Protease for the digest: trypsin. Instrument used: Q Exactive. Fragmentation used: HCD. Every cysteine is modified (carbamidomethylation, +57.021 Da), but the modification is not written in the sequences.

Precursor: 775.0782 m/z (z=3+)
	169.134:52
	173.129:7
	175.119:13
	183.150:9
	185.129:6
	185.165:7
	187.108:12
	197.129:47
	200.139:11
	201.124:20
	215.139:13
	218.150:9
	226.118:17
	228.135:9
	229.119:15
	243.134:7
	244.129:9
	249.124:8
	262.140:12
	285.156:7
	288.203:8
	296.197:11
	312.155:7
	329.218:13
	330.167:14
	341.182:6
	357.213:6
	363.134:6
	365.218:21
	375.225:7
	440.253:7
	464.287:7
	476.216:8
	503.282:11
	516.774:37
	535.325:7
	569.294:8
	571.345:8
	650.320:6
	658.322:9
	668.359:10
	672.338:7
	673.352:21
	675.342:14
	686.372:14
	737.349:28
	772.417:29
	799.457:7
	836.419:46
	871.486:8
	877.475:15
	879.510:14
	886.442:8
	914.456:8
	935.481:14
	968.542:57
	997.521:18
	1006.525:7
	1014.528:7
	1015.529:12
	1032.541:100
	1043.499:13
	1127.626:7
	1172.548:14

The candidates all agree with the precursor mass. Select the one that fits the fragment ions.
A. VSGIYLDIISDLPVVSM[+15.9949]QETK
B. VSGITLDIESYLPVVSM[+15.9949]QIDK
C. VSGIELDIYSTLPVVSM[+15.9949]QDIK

The answer is VSGITLDIESYLPVVSM[+15.9949]QIDK, option B.

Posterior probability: 99%
Fragment matches:
ion	m/z
internal PV-CO	169.134
b2	187.108
internal PV	197.129
internal LD-CO	201.124
internal IT	215.139
b3-H2O	226.118
internal LD	229.119
internal IE	243.134
b3	244.129
y2	262.140
internal PVV	296.197
internal TLD-H2O	312.155
a4	329.218
internal TLD	330.167
b4	357.213
internal SM[+15.9949]Q	363.134
y3	375.225
b5-H2O	440.253
internal SM[+15.9949]QI	476.216
y4	503.282
y9 2+	516.774
b6	571.345
y5	650.320
internal PVVSM[+15.9949]Q	658.322
b7-H2O	668.359
y6-CH4SO	673.352
b7	686.372
y6	737.349
y7-CH4SO	772.417
b8	799.457
y7	836.419
y8-CH4SO	871.486
y8	935.481
y9-CH4SO	968.542
b10-H2O	997.521
y9-H2O	1014.528
b10	1015.529
y9	1032.541